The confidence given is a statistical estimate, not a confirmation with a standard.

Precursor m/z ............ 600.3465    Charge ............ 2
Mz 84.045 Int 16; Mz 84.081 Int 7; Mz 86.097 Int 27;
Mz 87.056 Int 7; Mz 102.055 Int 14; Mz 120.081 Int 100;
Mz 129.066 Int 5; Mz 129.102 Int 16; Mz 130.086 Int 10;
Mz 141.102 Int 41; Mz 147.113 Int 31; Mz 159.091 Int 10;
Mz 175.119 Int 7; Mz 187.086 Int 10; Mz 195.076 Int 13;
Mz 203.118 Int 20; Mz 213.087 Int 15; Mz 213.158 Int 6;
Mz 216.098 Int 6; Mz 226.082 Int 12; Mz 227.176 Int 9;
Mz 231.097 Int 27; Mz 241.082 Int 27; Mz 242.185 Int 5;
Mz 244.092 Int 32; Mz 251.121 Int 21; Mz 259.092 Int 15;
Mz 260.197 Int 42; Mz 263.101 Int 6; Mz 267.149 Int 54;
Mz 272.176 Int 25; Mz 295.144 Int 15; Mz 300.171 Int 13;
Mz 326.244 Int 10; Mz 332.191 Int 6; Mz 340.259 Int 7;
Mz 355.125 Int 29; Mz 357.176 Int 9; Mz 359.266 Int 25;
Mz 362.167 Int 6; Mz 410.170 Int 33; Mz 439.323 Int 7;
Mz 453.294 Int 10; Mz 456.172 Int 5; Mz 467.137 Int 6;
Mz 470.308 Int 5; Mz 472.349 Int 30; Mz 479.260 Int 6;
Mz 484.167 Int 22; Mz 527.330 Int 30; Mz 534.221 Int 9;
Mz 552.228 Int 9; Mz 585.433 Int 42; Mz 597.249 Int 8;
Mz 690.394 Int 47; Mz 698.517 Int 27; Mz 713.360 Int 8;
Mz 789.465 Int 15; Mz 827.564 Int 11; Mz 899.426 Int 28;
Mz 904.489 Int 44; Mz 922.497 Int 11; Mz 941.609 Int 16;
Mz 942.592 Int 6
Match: EENEIILVLK
Confidence: near certain
Formula: C54H94N12O18 | Monoisotopic mass: 1198.6809 Da | Cleavages seen: 8 of 9 | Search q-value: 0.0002 | Protein: Apolipophorin (PSYICH_LOCUS3168, A0A9P0CET2) | Species: Psylliodes chrysocephalus | Precursor neutral mass: 1198.678 Da
Marked peaks: 84.045 [imm. E-H2O], 84.081 [imm. K-NH3], 86.097 [imm. L/I], 87.056 [imm. N], 102.055 [a1], 129.102 [y1-H2O], 130.086 [y1-NH3], 147.113 [y1], 231.097 [a2], 241.082 [b2-H2O], 242.185 [y2-H2O], 259.092 [b2], 260.197 [y2], 326.244 [int ILV], 340.259 [int IIL], 355.125 [b3-H2O], 357.176 [int NEI], 359.266 [y3], 472.349 [y4], 484.167 [b4-H2O], 585.433 [y5], 597.249 [b5-H2O], 698.517 [y6], 827.564 [y7], 922.497 [b8-H2O], 941.609 [y8]
Probably mixed in: FFDVYGPVVR, 2+, precursor 599.82. Ions: 175.119 [y1], 295.144 [b2], 410.170 [b3], 470.308 [y4], 527.330 [y5], 690.394 [y6], 789.465 [y7], 904.489 [y8]

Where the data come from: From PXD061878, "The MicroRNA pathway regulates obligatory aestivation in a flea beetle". The sample originates from Psylliodes chrysocephalus. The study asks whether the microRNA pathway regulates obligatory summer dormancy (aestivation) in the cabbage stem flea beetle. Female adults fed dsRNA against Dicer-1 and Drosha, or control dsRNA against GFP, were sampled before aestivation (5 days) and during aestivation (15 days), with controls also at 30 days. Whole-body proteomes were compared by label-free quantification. The sample: material: whole body, adult females (pool of 4). Protease used: trypsin. The spectra come from Q Exactive, and fragmentation was by HCD.